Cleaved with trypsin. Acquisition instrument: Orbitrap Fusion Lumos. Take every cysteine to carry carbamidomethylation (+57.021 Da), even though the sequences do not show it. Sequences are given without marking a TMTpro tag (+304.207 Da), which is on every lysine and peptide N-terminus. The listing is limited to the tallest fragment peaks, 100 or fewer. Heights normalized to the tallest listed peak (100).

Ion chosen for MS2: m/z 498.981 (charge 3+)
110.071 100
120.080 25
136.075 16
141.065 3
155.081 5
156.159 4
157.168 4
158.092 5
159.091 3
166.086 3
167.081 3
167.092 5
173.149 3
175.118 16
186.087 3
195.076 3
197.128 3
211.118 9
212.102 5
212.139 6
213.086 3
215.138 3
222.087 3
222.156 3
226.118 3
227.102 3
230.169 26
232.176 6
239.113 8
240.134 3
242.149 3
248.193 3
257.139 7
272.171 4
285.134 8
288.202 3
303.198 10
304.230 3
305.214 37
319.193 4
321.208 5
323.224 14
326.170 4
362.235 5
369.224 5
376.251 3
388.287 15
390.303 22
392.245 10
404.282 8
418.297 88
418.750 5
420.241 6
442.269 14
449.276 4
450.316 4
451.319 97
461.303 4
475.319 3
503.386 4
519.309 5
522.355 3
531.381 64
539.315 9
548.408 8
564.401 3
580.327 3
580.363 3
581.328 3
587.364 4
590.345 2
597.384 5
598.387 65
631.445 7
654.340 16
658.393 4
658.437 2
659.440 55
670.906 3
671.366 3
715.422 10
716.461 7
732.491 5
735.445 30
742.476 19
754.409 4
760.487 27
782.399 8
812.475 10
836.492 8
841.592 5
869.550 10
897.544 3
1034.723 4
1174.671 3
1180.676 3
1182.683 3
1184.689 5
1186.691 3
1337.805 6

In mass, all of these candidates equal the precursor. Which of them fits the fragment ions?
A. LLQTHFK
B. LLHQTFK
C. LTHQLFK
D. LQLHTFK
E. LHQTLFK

A

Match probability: 0.99
Fragment assignments:
- 451.319: y_1
- 598.387: y_2
- 735.445: y_3
- 836.492: y_4
- 418.750: y_4^2+
- 418.297: b_1
- 531.381: b_2
- 659.440: b_3
- 760.487: b_4
- 897.544: b_5
- 449.276: b_5^2+
- 742.476: b_4-H2O
- 390.303: a_1
- 503.386: a_2
- 631.445: a_3
- 732.491: a_4
- 869.550: a_5
- 211.118: int TH-CO
- 239.113: int TH
- 242.149: int LQ
- 257.139: int HF-CO
- 285.134: int HF
- 110.071: Imm-H
- 120.080: Imm-F
- 305.214: tag ion